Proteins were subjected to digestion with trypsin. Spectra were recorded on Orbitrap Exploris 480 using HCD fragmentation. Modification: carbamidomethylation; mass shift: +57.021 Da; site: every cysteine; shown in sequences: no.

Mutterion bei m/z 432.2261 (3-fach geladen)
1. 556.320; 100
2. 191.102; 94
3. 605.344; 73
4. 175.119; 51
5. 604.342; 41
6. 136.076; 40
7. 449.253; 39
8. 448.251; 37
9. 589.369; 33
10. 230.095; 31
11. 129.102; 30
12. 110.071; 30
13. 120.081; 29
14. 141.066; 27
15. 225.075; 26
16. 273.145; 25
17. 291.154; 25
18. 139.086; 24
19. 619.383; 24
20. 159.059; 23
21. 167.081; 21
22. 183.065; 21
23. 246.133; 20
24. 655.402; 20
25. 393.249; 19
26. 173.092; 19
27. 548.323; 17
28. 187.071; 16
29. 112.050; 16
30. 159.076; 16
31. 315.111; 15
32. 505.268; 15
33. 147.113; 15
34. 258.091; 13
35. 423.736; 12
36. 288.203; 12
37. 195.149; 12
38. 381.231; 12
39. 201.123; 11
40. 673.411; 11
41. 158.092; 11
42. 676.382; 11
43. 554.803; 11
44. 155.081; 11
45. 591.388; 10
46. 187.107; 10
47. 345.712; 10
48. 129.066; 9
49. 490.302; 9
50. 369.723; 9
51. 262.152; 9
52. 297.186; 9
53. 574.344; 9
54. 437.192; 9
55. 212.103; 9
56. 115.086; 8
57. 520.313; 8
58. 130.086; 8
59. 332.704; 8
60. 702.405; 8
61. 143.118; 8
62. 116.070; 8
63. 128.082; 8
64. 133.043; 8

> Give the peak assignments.
175.119: y1 +R
556.320: y5
423.736: y6 2+ +K[Hex]
505.268: y7 2+ +Y
554.803: y8 2+ +V
187.071: b2 +AD
158.092: y1-NH3
159.076: a2
136.076: immonium Y

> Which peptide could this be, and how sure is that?
ADVYK[Hex]PNLGR
Confidence: 85%

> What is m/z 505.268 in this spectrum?
The m/z 505.268 peak is y7 2+, meaning the last 7 residues (YKPNLGR), charge 2+.

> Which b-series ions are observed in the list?
b2.

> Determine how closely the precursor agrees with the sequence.
Computed m/z 432.2261, giving 0.0 ppm error.

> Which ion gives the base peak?
m/z: 556.320 | Ion: y5 | Description: the last 5 residues (PNLGR), charge 1+